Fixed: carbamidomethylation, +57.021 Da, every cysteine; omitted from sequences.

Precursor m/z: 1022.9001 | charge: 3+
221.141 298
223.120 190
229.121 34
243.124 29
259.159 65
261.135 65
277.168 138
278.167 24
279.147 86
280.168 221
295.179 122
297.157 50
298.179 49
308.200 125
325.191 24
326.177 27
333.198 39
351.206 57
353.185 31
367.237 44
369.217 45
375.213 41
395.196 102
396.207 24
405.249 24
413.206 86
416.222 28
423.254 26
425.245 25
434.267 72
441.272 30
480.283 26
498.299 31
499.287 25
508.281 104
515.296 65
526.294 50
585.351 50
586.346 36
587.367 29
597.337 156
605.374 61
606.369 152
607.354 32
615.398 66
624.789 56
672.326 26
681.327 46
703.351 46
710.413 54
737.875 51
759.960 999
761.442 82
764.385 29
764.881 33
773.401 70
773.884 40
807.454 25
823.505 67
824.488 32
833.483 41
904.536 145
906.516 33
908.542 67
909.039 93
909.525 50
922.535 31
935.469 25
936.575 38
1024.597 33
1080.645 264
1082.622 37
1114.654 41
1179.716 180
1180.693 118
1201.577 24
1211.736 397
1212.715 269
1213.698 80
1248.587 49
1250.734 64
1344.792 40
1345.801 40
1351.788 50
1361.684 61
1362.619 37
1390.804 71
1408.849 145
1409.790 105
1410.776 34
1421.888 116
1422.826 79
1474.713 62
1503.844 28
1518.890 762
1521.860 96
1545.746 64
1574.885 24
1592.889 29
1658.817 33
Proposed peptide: KSEAVGMSNQTDLLALGTAVGSILLYSTVK (very strong, 99%)
PTMs: none; Formula: C134H228N34O45S; Theoretical neutral mass: 3065.6319 Da; Explained intensity: 21%; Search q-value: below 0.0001; Source protein: WD repeat-containing protein 43 (WDR43, Q15061); Residues: 84-113; Taxon: Homo sapiens; Precursor neutral mass: 3065.678 Da; Residues whose order the peaks leave open: K1-A4, V5-M7, S8-D12, G21-S22, S27-K30
Peak assignments:
434.267	y(4)
597.337	y(5)
710.413	y(6)
823.505	y(7)
936.575	y(8)
1080.645	y(10)
1179.716	y(11)
1250.734	y(12)
1351.788	y(13)
1521.860	y(15)
761.442	y(15)++
416.222	b(4)
703.351	b(7)
624.789	b(12)++
681.327	b(13)++
1474.713	b(14)
737.875	b(14)++
1545.746	b(15)
773.401	b(15)++
1658.817	b(16)
1390.804	y(14)-H2O
1574.885	y(16)-H2O
672.326	b(13)-H2O++
764.385	b(15)-H2O++
764.881	b(15)-NH3++
935.469	b(19)-H2O++

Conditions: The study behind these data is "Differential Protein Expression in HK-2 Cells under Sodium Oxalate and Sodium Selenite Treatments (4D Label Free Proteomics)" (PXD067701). The origin of the sample is Homo sapiens. Sample details: strain: HK-2; material: cells. Enzyme used for proteolysis: trypsin. MS/MS on Q Exactive, fragmentation by HCD.